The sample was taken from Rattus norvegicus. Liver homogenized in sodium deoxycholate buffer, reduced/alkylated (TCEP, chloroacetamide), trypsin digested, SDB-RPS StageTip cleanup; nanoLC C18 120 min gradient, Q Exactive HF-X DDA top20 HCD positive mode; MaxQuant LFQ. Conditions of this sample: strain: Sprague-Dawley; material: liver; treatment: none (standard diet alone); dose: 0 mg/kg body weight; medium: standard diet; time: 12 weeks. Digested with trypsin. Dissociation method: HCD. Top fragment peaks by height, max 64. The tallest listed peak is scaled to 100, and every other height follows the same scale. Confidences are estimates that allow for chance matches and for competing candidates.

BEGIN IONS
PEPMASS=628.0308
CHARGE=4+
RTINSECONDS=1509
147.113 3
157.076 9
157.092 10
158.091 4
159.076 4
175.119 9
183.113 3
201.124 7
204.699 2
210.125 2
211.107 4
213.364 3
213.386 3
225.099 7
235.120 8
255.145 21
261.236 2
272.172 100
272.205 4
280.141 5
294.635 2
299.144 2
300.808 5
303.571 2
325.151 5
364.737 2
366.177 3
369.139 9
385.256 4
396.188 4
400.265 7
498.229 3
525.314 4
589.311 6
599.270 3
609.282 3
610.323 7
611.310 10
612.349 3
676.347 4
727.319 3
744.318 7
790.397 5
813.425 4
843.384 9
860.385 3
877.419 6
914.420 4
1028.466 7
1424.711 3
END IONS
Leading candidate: GTPHSHQPQHSDHDASNSGM(+15.99)LPR (90%)
PTMs: oxidation on M20 | Monoisotopic mass: 2508.0949 Da | Mass error: -0.3 ppm | Intensity explained: 54% | Cleavages seen: 7 of 22 | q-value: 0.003 | Precursor neutral mass: 2508.094 Da | Order taken from the database: G1-T2, P3-A15, S16-N17, G19-M20
Peak annotations: 158.091 y1-17; 159.076 b2; 175.119 y1; 225.099 internal HS; 235.120 internal PH; 255.145 y2-17; 272.172 y2; 385.256 y3; 525.314 y5-64; 589.311 y5; 599.270 b6-18; 612.349 y6-64; 676.347 y6; 813.425 y8-64; 860.385 y8-17; 877.419 y8